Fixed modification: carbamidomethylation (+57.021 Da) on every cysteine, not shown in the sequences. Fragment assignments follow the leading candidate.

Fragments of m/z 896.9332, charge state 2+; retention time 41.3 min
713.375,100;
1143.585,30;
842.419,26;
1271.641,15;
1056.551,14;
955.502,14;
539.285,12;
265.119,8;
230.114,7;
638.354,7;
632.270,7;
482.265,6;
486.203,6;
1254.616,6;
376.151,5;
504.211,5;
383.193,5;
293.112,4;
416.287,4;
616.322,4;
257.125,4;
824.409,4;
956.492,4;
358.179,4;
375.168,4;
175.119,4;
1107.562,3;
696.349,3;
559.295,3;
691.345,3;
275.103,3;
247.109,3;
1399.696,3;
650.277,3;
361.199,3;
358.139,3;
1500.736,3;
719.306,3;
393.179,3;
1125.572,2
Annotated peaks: 175.119 is y1, 230.114 is internal TQ, 257.125 is internal QQ, 265.119 is a2, 275.103 is b2-H2O, 293.112 is b2, 361.199 is y2, 375.168 is internal YTQ-H2O, 376.151 is b3-H2O, 393.179 is internal YTQ, 504.211 is b4-H2O, 559.295 is y4, 616.322 is y5, 632.270 is b5-H2O, 650.277 is b5, 691.345 is y12-H2O^2, 696.349 is y6-NH3, 713.375 is y6, 719.306 is b6-H2O, 824.409 is y7-H2O, 842.419 is y7, 955.502 is y8, 1056.551 is y9, 1125.572 is y10-H2O, 1143.585 is y10, 1254.616 is y11-NH3, 1271.641 is y11, 1399.696 is y12, 1500.736 is y13
Leading candidate: Q[Deamidated]YTQQSTLEPGPTWR
Confidence: almost certain
Not ruled out: none close
Mods: deamidation on Q1; Formula: C79H117N21O27; Precursor error: +5.1 ppm; Share of listed intensity explained: 84%; Species: Homo sapiens; Precursor neutral mass: 1791.852 Da; Residues whose order the peaks leave open: Q1-Y2, P12-T13

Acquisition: Organism: Homo sapiens. MS/MS fragmentation: HCD.